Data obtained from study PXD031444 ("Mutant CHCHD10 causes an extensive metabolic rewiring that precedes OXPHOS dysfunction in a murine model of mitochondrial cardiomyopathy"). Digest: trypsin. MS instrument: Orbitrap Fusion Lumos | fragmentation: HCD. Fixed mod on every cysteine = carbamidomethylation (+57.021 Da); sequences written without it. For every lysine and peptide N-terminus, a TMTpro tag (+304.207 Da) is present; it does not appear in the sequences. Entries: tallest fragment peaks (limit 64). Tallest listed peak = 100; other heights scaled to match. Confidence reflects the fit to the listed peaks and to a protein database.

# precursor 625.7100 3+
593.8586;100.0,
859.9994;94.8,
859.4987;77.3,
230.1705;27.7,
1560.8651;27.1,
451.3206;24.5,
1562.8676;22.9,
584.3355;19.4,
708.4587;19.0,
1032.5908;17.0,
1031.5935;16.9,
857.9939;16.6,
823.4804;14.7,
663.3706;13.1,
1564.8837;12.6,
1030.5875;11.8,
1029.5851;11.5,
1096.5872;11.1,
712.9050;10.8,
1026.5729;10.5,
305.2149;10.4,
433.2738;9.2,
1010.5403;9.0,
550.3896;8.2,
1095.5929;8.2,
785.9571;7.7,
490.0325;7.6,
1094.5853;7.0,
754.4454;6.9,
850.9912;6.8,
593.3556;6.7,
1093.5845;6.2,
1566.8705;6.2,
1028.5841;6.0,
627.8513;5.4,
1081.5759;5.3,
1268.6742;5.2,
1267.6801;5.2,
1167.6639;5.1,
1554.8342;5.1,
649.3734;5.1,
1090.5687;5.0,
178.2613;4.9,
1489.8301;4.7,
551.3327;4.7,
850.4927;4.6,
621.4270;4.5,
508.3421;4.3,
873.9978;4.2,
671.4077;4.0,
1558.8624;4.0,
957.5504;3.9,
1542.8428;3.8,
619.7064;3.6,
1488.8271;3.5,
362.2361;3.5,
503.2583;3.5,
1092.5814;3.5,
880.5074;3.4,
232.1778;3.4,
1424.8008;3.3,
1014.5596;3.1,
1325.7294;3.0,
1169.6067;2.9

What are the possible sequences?
- GKGGSGDSAVK, 99%

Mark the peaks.
intact tag at 305.2149, b1 at 362.2361, y1 at 451.3206, y2 at 550.3896, b7++ at 584.3355, p-H2O+++ at 619.7064, y3 at 621.4270, b8++ at 627.8513, b9++ at 663.3706, y4 at 708.4587, b10++ at 712.9050, y5 at 823.4804, y6 at 880.5074, y9 at 1081.5759, b7 at 1167.6639, b9 at 1325.7294, b10 at 1424.8008

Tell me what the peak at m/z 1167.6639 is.
You are looking at b7 at m/z 1167.6639, which corresponds to the first 7 residues (GKGGSGD), charge 1+.

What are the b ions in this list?
b1, b7, b8, b9 and b10.

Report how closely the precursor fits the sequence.
The error is +2.1 ppm, given a calculated m/z of 625.7087.